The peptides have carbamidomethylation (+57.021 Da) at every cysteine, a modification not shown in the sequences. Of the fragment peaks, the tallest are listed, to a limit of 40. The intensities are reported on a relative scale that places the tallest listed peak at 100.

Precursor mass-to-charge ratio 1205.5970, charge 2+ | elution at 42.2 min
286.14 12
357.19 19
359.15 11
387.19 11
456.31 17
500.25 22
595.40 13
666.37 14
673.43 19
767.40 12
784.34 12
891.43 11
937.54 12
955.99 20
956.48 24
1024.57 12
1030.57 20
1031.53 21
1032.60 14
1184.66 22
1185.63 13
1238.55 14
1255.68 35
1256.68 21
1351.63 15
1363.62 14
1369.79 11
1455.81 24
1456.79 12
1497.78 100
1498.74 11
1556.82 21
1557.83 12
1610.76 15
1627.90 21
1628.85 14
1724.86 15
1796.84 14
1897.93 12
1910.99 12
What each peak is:
m/z 595.40: y5
m/z 666.37: y6 +A
m/z 767.40: y7 +T
m/z 937.54: y9 +GL
m/z 1024.57: y10 +S
m/z 1184.66: y11 +C
m/z 1255.68: y12 +A
m/z 1455.81: y14 +SL
m/z 1556.82: y15 +T
m/z 1627.90: y16 +A
m/z 1910.99: y19 +PDA
m/z 955.99: y19 2+
m/z 286.14: b3 +LDG
m/z 500.25: b5 +VD
m/z 1238.55: y12-NH3
m/z 1351.63: y13-NH3
m/z 1610.76: y16-NH3
m/z 1796.84: y18-NH3
m/z 357.19: a4
m/z 1185.63: y11 13C
m/z 1256.68: y12 13C
m/z 1456.79: y14 13C
m/z 1557.83: y15 13C
m/z 1628.85: y16 13C
Assignment: LDGVDPDAATSLACSGLTAYTAIK [confident]
Chemical formula: C103H168N26O38S
Error: +2.5 ppm
Explained intensity: 55%
Bonds covered: 12 of 23

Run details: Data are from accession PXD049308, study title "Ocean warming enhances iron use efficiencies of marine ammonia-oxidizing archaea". Sample organism: Nitrosopumilus maritimus SCM1. The sample: strain: SCM1; material: whole cells; medium: trace metal clean medium with 1 mM ammonia. The sample was digested using trypsin. Mass spectrometer: Orbitrap Fusion. Expect fragment mass errors of up to 0.5 m/z.